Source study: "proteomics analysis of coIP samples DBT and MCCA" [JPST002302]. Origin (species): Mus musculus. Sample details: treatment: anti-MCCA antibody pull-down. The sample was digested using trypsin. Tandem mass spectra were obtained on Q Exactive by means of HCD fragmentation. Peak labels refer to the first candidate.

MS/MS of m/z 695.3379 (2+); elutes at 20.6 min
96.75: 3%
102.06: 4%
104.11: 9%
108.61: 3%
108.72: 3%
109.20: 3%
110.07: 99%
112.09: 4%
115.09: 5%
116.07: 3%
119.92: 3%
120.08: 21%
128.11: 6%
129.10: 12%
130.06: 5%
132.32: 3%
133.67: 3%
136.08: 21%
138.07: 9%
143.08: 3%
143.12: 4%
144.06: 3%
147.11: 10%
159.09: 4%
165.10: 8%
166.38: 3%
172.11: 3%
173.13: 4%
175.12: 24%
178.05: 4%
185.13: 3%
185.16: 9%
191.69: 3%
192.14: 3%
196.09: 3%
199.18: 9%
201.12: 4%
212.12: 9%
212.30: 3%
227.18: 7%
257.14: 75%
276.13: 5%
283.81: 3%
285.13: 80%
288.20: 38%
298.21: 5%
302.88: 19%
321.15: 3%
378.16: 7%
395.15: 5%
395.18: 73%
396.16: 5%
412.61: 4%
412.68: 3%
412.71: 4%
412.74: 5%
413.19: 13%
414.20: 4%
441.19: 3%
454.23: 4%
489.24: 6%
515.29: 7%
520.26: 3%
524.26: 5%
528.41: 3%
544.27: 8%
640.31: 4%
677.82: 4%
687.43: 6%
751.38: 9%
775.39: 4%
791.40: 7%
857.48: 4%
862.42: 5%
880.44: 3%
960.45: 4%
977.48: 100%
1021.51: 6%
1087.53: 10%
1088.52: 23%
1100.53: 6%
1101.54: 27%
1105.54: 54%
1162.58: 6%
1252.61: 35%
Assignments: [(175.12, "y(1)+ +R"), (524.26, "y(3)+ +WY"), (751.38, "y(5)+ +VQ"), (880.44, "y(6)+ +E"), (977.48, "y(7)+ +P"), (489.24, "y(7)++"), (1105.54, "y(8)+ +Q"), (1252.61, "y(9)+ +F"), (285.13, "b(2)+ +HF"), (413.19, "b(3)+ +Q"), (321.15, "y(2)-NH3+"), (862.42, "y(6)-H2O+"), (960.45, "y(7)-NH3+"), (1087.53, "y(8)-H2O+"), (1088.52, "y(8)-NH3+"), (544.27, "y(8)-H2O++"), (395.18, "b(3)-H2O+"), (396.16, "b(3)-NH3+"), (257.14, "a(2)+"), (276.13, "int FQ"), (454.23, "int QPEV"), (640.31, "int PEVQW"), (102.06, "E immonium"), (110.07, "H immonium"), (112.09, "R-NH3 immonium"), (120.08, "F immonium"), (136.08, "Y immonium"), (159.09, "W immonium")]
Likeliest peptide: HFQPEVQWYR [99%]
Modifications: none; Monoisotopic mass: 1388.6626 Da; Precursor error: -1.0 ppm; Bonds covered: 7 of 9; From protein: Myomesin-1 (Myom1, Q62234); Observed mass: 1388.661 Da